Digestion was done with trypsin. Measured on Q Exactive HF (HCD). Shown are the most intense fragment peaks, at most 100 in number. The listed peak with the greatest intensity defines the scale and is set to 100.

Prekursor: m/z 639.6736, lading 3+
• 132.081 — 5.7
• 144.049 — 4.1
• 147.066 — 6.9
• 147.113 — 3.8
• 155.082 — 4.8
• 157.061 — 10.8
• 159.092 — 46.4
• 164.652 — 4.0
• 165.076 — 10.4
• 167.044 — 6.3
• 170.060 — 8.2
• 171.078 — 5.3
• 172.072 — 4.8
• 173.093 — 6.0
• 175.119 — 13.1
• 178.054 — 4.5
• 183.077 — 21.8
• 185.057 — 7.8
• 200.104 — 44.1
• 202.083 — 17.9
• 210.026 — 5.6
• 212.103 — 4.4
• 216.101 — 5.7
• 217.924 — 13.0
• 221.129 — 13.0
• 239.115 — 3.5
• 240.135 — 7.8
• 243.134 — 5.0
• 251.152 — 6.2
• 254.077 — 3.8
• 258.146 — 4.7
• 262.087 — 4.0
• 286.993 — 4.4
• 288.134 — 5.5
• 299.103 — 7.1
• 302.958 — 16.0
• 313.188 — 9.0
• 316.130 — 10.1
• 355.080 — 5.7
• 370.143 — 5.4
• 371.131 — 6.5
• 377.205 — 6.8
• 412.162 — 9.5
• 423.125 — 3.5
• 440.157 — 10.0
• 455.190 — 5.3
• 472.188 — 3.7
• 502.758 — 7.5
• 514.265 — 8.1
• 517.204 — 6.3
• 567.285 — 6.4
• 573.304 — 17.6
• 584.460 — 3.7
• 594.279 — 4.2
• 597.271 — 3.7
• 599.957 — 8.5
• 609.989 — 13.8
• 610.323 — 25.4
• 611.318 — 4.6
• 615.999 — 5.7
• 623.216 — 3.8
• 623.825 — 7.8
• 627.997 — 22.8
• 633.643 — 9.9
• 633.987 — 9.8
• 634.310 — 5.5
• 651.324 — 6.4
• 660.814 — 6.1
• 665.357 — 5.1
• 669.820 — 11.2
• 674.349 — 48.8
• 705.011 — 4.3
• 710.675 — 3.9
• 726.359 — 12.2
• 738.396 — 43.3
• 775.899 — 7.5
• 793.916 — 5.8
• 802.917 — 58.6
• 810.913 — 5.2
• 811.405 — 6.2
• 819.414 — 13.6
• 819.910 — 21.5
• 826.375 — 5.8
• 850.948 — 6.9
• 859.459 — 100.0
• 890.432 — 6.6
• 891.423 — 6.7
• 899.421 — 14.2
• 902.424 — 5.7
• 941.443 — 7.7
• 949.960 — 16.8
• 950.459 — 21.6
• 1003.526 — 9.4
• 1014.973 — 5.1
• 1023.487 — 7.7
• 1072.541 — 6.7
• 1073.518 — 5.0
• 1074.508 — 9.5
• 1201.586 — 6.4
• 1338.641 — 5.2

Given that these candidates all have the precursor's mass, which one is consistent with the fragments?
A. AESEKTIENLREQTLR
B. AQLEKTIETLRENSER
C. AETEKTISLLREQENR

Option B: AQLEKTIETLRENSER.

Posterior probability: 99%
Interpreted peaks:
  859.459 y14^2
  802.917 y13^2
  674.349 y11^2
  200.104 b2
  738.396 y12^2
  183.077 b2-NH3
  175.119 y1
  313.188 b3
  623.825 y10^2
  502.758 y8^2
  850.948 y14-NH3^2
  567.285 y9^2
  793.916 y13-H2O^2
  615.999 y15^3